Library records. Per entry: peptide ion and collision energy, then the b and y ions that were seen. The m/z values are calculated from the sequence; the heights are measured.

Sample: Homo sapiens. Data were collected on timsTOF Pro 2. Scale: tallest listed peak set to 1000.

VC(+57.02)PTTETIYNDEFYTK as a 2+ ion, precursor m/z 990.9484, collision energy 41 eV
> 248.16 837 [y2]
> 260.11 686 [b2]
> 411.22 954 [y3]
> 558.29 686 [y4]
> 559.25 512 [b5]
> 688.30 256 [b6]
> 789.34 1000 [b7]
> 802.36 651 [y6]
> 902.43 116 [b8]
> 1065.49 105 [b9]
> 1079.47 698 [y8]
> 1179.54 465 [b10]
> 1192.55 535 [y9]
> 1293.60 279 [y10]
> 1294.56 756 [b11]
> 1422.64 512 [y11]

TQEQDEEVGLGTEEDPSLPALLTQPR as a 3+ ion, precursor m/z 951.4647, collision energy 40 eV
> 501.28 471 [y4]
> 596.86 942 [y11 2+]
> 895.54 1000 [y8]
> 959.40 517 [b8]
> 1008.62 712 [y9]
> 1095.65 977 [y10]
> 1129.50 736 [b10]
> 1186.52 253 [b11]
> 1192.70 356 [y11]

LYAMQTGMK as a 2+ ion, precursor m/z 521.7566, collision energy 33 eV
> 335.17 1000 [y3]
> 436.22 804 [y4]
> 564.28 294 [y5]
> 695.32 569 [y6]
> 766.36 618 [y7]
> 929.42 843 [y8]

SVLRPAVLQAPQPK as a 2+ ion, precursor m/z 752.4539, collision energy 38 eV
> 244.17 1000 [y2]
> 456.29 933 [b4]
> 469.28 413 [y4]
> 624.38 467 [b6]
> 723.45 360 [b7]
> 836.54 680 [b8]
> 880.53 547 [y8]
> 964.59 133 [b9]
> 1035.63 253 [b10]
> 1260.74 253 [b12]

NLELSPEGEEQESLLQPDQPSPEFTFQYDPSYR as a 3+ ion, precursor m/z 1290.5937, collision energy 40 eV
> 470.26 557 [b4]
> 522.27 661 [y4]
> 557.29 78 [b5]
> 637.29 209 [y5]
> 654.35 200 [b6]
> 783.39 252 [b7]
> 800.36 400 [y6]
> 840.41 183 [b8]
> 867.39 504 [y14 2+]
> 928.42 504 [y7]
> 969.45 348 [b9]
> 1037.46 1000 [y17 2+]
> 1075.48 600 [y8]
> 1098.49 252 [b10]
> 1101.49 565 [y18 2+]
> 1158.03 278 [y19 2+]
> 1214.58 469 [y20 2+]
> 1258.09 330 [y21 2+]
> 1322.61 426 [y22 2+]
> 1355.60 226 [b12]
> 1452.64 722 [y11]
> 1555.71 183 [b14]
> 1657.24 557 [y28 2+]
> 1668.80 574 [b15]

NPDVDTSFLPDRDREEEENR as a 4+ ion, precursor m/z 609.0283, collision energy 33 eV
> 481.22 1000 [y7 2+]
> 538.73 347 [y8 2+]
> 547.25 347 [y4]
> 722.82 711 [y11 2+]
> 852.90 455 [y13 2+]
> 1004.45 620 [y16 2+]
> 1444.64 388 [y11]

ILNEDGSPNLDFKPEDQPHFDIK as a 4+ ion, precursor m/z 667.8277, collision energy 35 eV
> 375.22 633 [y3]
> 677.34 759 [y11 2+]
> 835.41 532 [b15 2+]
> 884.46 696 [y7]
> 921.95 1000 [y15 2+]
> 970.48 962 [y16 2+]
> 1164.54 443 [y20 2+]
> 1225.58 304 [y10]

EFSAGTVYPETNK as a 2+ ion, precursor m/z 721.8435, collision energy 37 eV
> 277.12 970 [b2]
> 362.20 990 [y3]
> 364.15 580 [b3]
> 491.25 100 [y4]
> 588.30 640 [y5]
> 751.36 960 [y6]
> 850.43 1000 [y7]
> 951.48 500 [y8]
> 1008.50 550 [y9]
> 1079.54 850 [y10]
> 1166.57 340 [y11]